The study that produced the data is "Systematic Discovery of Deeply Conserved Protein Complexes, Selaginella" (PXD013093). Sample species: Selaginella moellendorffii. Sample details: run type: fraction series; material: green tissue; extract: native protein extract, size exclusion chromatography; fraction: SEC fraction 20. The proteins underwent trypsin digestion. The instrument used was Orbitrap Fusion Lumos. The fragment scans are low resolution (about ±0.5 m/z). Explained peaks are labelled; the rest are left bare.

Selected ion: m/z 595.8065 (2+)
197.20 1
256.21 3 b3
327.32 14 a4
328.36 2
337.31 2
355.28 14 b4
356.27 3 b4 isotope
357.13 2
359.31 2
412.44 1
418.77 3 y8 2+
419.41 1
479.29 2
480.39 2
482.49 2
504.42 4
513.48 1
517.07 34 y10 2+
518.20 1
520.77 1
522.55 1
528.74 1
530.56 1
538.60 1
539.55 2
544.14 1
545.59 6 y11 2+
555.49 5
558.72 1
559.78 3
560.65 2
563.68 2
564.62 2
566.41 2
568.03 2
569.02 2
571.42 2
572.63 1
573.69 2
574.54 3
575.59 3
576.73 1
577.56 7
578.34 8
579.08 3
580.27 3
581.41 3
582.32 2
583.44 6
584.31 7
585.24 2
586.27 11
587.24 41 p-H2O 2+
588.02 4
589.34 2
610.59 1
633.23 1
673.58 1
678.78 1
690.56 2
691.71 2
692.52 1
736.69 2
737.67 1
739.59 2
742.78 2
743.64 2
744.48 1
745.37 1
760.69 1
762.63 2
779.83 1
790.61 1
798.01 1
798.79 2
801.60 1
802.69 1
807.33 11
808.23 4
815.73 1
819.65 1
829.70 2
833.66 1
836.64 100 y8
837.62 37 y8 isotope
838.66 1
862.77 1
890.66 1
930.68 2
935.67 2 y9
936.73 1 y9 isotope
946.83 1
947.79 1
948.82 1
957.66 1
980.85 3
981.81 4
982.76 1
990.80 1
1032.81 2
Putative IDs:
#1 TGPVPEAYAASK (confident)
Elemental formula: C53H83N13O18
Theoretical neutral mass: 1189.5979 Da
Error: +0.5 ppm
Explained intensity: 57%
Bonds covered: 4 of 11
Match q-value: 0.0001
Order taken from the database: P5-K12